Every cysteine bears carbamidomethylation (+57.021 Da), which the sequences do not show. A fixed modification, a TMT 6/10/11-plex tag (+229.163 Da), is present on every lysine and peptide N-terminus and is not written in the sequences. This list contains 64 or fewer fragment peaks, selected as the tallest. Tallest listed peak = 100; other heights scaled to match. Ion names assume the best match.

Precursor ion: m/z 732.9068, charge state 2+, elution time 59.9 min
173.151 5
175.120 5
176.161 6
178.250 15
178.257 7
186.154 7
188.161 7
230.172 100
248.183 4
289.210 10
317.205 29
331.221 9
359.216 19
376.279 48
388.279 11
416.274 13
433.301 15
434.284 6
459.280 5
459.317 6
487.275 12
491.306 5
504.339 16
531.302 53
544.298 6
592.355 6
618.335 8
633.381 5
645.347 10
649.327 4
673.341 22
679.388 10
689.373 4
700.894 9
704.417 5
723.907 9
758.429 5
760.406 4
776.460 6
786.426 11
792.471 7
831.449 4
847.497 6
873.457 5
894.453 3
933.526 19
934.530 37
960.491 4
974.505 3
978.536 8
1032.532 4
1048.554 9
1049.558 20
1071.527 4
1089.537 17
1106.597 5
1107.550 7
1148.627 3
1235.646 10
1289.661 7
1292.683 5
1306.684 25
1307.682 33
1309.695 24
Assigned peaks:
mz,ion
376.279,y1 +K
491.306,y2 +D
592.355,y3 +T
679.388,y4 +S
792.471,y5 +L
978.536,y7 +GE
1106.597,y8 +Q
359.216,b1 +E
487.275,b2 +Q
544.298,b3 +G
673.341,b4 +E
786.426,b5 +L
873.457,b6 +S
974.505,b7 +T
1089.537,b8 +D
1071.527,b8-H2O
331.221,a1
459.280,a2
645.347,a4
758.429,a5
723.907,prec-H2O++
230.172,intact tag
Ranking: {"EQGELSTDK": "99%"}
PTMs: only the fixed ones; Elemental formula: C56[13C]8H107N13[15N]2O23; Monoisotopic mass: 1463.7873 Da; Mass error: +8.0 ppm; Share of listed intensity explained: 41%; Bonds covered: 8 of 8; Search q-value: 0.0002; Measured neutral mass: 1463.799 Da; Residues whose order the peaks leave open: none

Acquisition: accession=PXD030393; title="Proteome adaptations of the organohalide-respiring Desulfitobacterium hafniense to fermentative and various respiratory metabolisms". Sample origin: Desulfitobacterium hafniense DCB-2. Conditions of this sample: strain: DCB-2; material: cells; extract: OFF-Gel peptide fraction; fraction: 01. Proteins were cut into peptides with trypsin. Tandem mass spectra were obtained on Orbitrap Fusion Lumos by means of HCD fragmentation.